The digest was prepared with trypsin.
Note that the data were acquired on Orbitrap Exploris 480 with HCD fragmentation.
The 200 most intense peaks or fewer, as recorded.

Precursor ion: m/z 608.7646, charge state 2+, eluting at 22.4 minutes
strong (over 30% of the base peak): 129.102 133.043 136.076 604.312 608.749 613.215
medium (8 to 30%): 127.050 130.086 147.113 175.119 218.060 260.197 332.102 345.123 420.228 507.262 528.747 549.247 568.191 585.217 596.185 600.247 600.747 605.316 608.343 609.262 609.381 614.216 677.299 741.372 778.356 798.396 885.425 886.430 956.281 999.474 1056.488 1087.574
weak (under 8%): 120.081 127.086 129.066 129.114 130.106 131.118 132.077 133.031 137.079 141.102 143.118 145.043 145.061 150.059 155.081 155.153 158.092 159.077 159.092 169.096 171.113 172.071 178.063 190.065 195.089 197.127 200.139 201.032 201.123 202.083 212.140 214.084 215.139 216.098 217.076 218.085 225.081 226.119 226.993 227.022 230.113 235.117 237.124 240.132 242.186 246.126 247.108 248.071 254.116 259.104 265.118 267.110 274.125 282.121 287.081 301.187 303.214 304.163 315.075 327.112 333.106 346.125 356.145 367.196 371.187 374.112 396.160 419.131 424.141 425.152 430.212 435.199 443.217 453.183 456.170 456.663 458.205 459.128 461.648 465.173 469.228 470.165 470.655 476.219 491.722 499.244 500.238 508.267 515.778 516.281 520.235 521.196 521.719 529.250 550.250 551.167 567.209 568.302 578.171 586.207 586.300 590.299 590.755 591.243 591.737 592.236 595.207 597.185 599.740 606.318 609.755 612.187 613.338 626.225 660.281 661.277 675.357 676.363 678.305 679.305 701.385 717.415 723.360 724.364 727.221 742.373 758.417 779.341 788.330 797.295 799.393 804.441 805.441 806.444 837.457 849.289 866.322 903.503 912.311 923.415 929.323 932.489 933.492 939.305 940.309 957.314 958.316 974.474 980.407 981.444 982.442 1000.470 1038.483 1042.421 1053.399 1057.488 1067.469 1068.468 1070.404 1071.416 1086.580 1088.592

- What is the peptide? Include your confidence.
  C[+57.0215]GNSGHPSC[+57.0215]LK
Match probability: 99%

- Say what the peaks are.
  147.113 -> y(1)+ | 260.197 -> y(2)+ | 420.228 -> y(3)+ | 507.262 -> y(4)+ | 604.312 -> y(5)+ | 741.372 -> y(6)+ | 371.187 -> y(6)++ | 798.396 -> y(7)+ | 885.425 -> y(8)+ | 443.217 -> y(8)++ | 999.474 -> y(9)+ | 500.238 -> y(9)++ | 1056.488 -> y(10)+ | 528.747 -> y(10)++ | 218.060 -> b(2)+ | 332.102 -> b(3)+ | 419.131 -> b(4)+ | 613.215 -> b(6)+ | 797.295 -> b(8)+ | 1070.404 -> b(10)+ | 129.102 -> y(1)-H2O+ | 130.086 -> y(1)-NH3+ | 242.186 -> y(2)-H2O+ | 586.300 -> y(5)-H2O+ | 723.360 -> y(6)-H2O+ | 982.442 -> y(9)-NH3+ | 491.722 -> y(9)-NH3++ | 1038.483 -> y(10)-H2O+ | 520.235 -> y(10)-NH3++ | 315.075 -> b(3)-NH3+ | 459.128 -> b(5)-NH3+ | 595.207 -> b(6)-H2O+ | 596.185 -> b(6)-NH3+ | 940.309 -> b(9)-NH3+ | 470.165 -> b(9)-H2O++ | 470.655 -> b(9)-NH3++ | 1053.399 -> b(10)-NH3+ | 133.043 -> a(1)+ | 190.065 -> a(2)+ | 585.217 -> a(6)+ | 1042.421 -> a(10)+ | 600.247 -> parent-NH3++ | 127.050 -> int(SG-H2O) | 145.061 -> int(SG) | 172.071 -> int(GN) | 195.089 -> int(GH) | 202.083 -> int(NS) | 235.117 -> int(HP) | 248.071 -> int(SC[+57.0215]) | 259.104 -> int(GNS) | 282.121 -> int(SGH) | 327.112 -> int(PSC[+57.0215]-H2O) | 345.123 -> int(PSC[+57.0215]) | 396.160 -> int(NSGH) | 458.205 -> int(PSC[+57.0215]L) | 130.106 -> y(1)-H2O+ isotope | 333.106 -> b(3)+ isotope | 346.125 -> int(PSC[+57.0215]) isotope | 508.267 -> y(4)+ isotope | 529.250 -> y(10)++ isotope | 597.185 -> b(6)-NH3+ isotope | 600.747 -> parent-NH3++ isotope | 605.316 -> y(5)+ isotope | 606.318 -> y(5)+ 2nd isotope | 614.216 -> b(6)+ isotope | 724.364 -> y(6)-H2O+ isotope | 742.373 -> y(6)+ isotope | 799.393 -> y(7)+ isotope | 886.430 -> y(8)+ isotope | 1000.470 -> y(9)+ isotope | 1057.488 -> y(10)+ isotope | 1071.416 -> b(10)+ isotope

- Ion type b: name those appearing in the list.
  b2, b3, b4, b6, b8 and b10.

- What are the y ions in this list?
  y1, y2, y3, y4, y5, y6, y7, y8, y9 and y10.

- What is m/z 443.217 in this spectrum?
  Peak m/z 443.217 -> y(8)++: the last 8 residues (SGHPSCLK), charge 2+.